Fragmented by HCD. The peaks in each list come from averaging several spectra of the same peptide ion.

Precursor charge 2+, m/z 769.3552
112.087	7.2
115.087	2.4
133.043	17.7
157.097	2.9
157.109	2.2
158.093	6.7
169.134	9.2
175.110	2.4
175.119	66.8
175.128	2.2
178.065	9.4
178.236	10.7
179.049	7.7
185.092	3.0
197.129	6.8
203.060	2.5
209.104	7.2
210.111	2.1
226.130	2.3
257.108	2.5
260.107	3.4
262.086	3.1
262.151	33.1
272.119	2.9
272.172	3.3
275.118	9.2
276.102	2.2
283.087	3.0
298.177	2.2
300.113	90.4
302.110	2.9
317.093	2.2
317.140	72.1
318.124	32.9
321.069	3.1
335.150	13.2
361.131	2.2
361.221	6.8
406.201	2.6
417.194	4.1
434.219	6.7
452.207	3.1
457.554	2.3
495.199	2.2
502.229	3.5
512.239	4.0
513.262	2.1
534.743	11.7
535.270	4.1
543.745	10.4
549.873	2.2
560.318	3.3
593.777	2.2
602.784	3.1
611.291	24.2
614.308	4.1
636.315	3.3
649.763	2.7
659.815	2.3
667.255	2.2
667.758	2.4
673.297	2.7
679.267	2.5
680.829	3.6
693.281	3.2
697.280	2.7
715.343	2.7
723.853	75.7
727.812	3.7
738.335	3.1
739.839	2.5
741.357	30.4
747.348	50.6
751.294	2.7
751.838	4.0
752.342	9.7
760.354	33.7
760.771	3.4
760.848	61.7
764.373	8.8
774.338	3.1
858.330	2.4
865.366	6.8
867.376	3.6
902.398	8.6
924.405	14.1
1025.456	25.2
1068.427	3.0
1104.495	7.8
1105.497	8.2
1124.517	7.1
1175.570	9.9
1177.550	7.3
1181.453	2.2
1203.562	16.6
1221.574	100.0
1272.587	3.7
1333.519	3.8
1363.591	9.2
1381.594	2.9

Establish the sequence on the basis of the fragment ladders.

Precursor at m/z 769.3552 and 2+, hence neutral mass 1536.696 Da.

y ladder, starting at 19.018 for water plus a proton, read from the C-terminus:
y1 175.119: +156.101 = R
y(n) 335.150: +160.031 = a gap that may be C + G (this step gives no order)
y(n) 434.219: +99.069 = V
y(n) 535.270: +101.051 = T
y(n) 636.315: +101.045 = T
y(n) 764.373: +128.058 = Q
y(n) 924.405: +160.032 = a gap that may be C + G (this step gives no order)
y(n) 1025.456: +101.051 = T
y(n) 1124.517: +99.061 = V
y(n) 1221.574: +97.057 = P
Gap between the last y ion and the whole peptide (MH+): 316.13 = an unresolved gap

b ions read from the N-terminal end; the starting point is a proton (1.007):
b(n) 317.140: +316.133 = an unresolved gap
b(n) 513.262: +196.122 = a gap that may be P + V (this step gives no order)
b(n) 614.308: +101.046 = T
b(n) 774.338: +160.030 = a gap that may be C + G (this step gives no order)
b(n) 902.398: +128.060 = Q
b(n) 1104.495: +202.097 = a gap that may be A + M, or C + V, or T + T (this step gives no order)
b(n) 1203.562: +99.067 = V
b(n) 1363.591: +160.029 = a gap that may be C + G (this step gives no order)
Taking water and the last b ion from MH+ leaves 156.10 = R

That gives <gap 316.133>PVT<gap 160.030>QTTV<gap 160.029>R; these steps do not settle the rest.

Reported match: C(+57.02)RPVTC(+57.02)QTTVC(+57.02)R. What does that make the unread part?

The gap of 316.133 is C(+57.02)R, calculated 316.132.
The gap of 160.030 is C(+57.02), calculated 160.031.
The gap of 160.029 is C(+57.02), calculated 160.031.
The whole peptide comes to 1536.696 Da, against 1536.696 measured.

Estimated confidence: firm
Peaks accounted for:
112.087,imm(R-NH3)
133.043,a1
157.109,y1-H2O
158.093,y1-NH3
169.134,internal PV-CO
175.119,y1
197.129,internal PV
260.107,internal VC(+57.02)
262.086,internal TC(+57.02)
298.177,internal PVT
300.113,b2-NH3
317.140,b2
318.124,y2-NH3
335.150,y2
417.194,y3-NH3
434.219,y3
502.229,b8(2+)
513.262,b4
535.270,y4
543.745,b9-H2O(2+)
593.777,b10-NH3(2+)
611.291,y10(2+)
614.308,b5
636.315,y5
673.297,b11-H2O(2+)
680.829,y11-NH3(2+)
747.348,y6-NH3
760.354,prec-H2O(2+)
760.848,prec-NH3(2+)
764.373,y6
774.338,b6
902.398,b7
924.405,y7
1025.456,y8
1104.495,b9
1105.497,b9 isotope
1124.517,y9
1175.570,a10
1203.562,b10
1221.574,y10
1363.591,b11